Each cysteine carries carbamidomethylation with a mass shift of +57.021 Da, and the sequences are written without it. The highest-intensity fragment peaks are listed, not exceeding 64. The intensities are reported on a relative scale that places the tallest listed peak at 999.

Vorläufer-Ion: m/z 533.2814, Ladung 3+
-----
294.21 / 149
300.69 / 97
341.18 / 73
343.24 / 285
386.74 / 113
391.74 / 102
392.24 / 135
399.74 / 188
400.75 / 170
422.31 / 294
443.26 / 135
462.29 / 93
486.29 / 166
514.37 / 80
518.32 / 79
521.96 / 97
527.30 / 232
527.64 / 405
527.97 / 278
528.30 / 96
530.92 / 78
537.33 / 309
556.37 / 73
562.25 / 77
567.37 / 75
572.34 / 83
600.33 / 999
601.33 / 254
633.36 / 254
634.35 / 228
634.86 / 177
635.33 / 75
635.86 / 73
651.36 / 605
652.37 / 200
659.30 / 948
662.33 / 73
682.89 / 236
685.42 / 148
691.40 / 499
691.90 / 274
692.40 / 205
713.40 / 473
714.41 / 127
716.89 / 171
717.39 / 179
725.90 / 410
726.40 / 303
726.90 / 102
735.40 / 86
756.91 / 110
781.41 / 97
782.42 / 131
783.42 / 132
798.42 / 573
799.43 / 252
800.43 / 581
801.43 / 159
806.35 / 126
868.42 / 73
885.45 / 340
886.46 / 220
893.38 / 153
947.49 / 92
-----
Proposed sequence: SEIRNISFNDKKF
Reliability: 0.99
Mods: none; Chemical formula: C71H112N20O22; Monoisotopic mass: 1596.8260 Da; Share of listed intensity explained: 57%; Bonds covered: 11 of 12; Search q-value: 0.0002; Order not fixed by the main ion series: S1-E2
Marked peaks: {"600.33": "b5", "651.36": "y5", "800.43": "b7", "798.42": "y6", "691.40": "y11^2", "713.40": "b6", "527.64": "precursor-H2O^3", "885.45": "y7", "537.33": "y4", "422.31": "y3", "601.33": "b5+i", "633.36": "y5-H2O", "799.43": "y6+i", "886.46": "y7+i", "652.37": "y5+i", "399.74": "y6^2", "634.86": "y10^2", "716.89": "b12^2", "486.29": "b4", "801.43": "b7+i", "294.21": "y2", "443.26": "y7^2", "782.42": "b7-H2O", "714.41": "b6+i", "781.41": "y6-NH3", "300.69": "b5^2", "947.49": "b8", "572.34": "a5", "868.42": "y7-NH3"}

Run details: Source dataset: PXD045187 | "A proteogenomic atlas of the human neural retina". Organism of origin: Homo sapiens. The sample: material: neural retina; clinical group: healthy (no visual impairment). Proteolysis: chymotrypsin. Which instrument? timsTOF Pro 2. Fragments were measured at unit resolution, so match them within 0.5 m/z.